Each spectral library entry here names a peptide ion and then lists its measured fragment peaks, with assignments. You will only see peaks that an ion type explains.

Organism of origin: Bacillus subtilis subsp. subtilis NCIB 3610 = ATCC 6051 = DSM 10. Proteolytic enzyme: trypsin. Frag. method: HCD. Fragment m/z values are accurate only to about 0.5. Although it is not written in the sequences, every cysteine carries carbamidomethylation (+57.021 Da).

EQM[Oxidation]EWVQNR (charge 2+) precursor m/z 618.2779
{240.10, 48} <b2-18>
{258.13, 34} <b2>
{289.19, 31} <y2>
{387.11, 52} <b3-18>
{400.18, 26} <y3-17>
{417.17, 71} <y3>
{516.22, 100} <y4>
{702.28, 53} <y5>
{831.28, 28} <y6>
Match confidence: 0.99

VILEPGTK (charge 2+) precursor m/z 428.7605
{213.13, 17} <b2>
{248.16, 6} <y2>
{288.17, 8} <y3-17>
{326.12, 6} <b3>
{384.21, 12} <y4-18>
{402.21, 100} <y4>
{403.18, 15} <y4 isotope>
{531.25, 9} <y5>
{644.28, 51} <y6>
{645.25, 13} <y6 isotope>
{757.37, 9} <y7>
Match confidence: 0.99